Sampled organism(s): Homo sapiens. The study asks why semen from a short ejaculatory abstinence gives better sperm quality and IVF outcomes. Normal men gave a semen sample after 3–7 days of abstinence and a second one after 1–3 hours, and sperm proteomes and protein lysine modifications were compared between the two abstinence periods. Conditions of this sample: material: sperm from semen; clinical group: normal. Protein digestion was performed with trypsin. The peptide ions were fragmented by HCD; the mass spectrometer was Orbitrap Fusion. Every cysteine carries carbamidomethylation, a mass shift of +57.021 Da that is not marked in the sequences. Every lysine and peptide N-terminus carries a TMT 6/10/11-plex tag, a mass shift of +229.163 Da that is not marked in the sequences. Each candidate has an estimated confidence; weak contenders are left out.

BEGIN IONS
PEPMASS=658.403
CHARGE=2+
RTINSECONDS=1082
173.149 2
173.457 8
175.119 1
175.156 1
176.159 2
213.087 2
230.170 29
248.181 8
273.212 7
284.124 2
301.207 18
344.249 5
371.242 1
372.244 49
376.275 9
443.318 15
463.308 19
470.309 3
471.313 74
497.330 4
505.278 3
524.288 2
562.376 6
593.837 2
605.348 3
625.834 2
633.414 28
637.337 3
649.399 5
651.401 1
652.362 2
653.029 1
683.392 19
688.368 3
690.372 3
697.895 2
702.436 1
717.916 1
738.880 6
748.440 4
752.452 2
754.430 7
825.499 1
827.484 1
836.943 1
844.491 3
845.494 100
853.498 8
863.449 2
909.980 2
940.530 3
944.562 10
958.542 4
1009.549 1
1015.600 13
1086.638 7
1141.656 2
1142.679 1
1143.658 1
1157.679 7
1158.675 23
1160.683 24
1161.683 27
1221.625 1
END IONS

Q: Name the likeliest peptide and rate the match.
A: AAVPDAVSK (near certain)

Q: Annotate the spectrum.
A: 213.09 (internal-PD); 230.17 (intact tag); 273.21 (a1); 284.12 (internal-PDA); 301.21 (b1); 344.25 (a2); 372.24 (b2); 376.28 (y1); 443.32 (a3); 463.31 (y2); 471.31 (b3); 562.38 (y3); 633.41 (y4); 649.40 (precursor-H2O²⁺); 683.39 (b5); 748.44 (y5); 754.43 (b6); 825.50 (a7); 827.48 (y6-H2O); 845.49 (y6); 853.50 (b7); 940.53 (b8); 944.56 (y7); 1015.60 (y8)

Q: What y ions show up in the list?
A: y1, y2, y3, y4, y5, y6, y7 and y8.